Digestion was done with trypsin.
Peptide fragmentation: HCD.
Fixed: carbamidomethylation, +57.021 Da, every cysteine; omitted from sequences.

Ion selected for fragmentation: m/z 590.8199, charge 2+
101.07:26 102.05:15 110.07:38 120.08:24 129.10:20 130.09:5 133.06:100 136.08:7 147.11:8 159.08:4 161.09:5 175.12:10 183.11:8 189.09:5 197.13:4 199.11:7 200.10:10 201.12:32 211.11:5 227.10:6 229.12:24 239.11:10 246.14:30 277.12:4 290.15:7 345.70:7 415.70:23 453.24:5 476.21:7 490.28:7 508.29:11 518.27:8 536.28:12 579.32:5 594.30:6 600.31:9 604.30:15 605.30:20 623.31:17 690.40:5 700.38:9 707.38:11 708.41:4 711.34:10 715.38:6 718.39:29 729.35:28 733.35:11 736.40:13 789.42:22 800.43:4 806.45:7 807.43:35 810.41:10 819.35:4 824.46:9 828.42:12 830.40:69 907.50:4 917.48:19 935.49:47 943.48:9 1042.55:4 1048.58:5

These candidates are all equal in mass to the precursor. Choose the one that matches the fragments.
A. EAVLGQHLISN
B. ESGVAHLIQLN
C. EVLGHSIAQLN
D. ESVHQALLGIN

C fits best.

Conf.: 0.99
Peak assignments: 101.07 is immonium Q, 102.05 is a1, 110.07 is immonium H, 133.06 is y1, 200.10 is int(AQ), 201.12 is a2, 211.11 is b2-18, 229.12 is b2, 246.14 is y2, 508.29 is a5, 518.27 is b5-18, 536.28 is b5, 605.30 is b6-18, 623.31 is b6, 708.41 is a7, 718.39 is b7-18, 736.40 is b7, 789.42 is b8-18, 807.43 is b8, 907.50 is a9, 917.48 is b9-18, 935.49 is b9, 1048.58 is b10